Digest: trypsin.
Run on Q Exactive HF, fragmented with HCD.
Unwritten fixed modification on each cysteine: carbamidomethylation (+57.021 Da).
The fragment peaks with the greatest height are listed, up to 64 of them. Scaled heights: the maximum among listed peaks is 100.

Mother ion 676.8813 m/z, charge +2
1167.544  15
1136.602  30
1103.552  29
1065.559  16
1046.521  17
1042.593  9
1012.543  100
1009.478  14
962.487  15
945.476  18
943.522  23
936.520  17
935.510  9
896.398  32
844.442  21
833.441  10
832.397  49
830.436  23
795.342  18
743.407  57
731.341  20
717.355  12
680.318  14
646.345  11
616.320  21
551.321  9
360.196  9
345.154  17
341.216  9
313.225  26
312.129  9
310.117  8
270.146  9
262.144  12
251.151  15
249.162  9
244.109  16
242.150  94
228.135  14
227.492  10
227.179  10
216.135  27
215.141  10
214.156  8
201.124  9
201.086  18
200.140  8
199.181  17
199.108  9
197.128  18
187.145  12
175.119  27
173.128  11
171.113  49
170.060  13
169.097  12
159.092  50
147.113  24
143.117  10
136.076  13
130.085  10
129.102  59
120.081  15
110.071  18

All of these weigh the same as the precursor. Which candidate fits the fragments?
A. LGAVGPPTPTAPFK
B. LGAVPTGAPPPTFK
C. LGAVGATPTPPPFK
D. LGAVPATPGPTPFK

Answer: D, LGAVPATPGPTPFK. Matched b and y ions: 5 for A, 5 for B, 5 for C and 8 for D.

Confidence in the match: 99%
Peak labels: 120.081 is Imm-F; 129.102 is y1-H2O; 130.085 is y1-NH3; 143.117 is a2; 147.113 is y1; 171.113 is b2; 214.156 is a3; 228.135 is internal-GAV; 242.150 is b3; 270.146 is internal-PAT; 313.225 is a4; 341.216 is b4; 646.345 is y6; 743.407 is y7; 844.442 is y8; 1012.543 is y10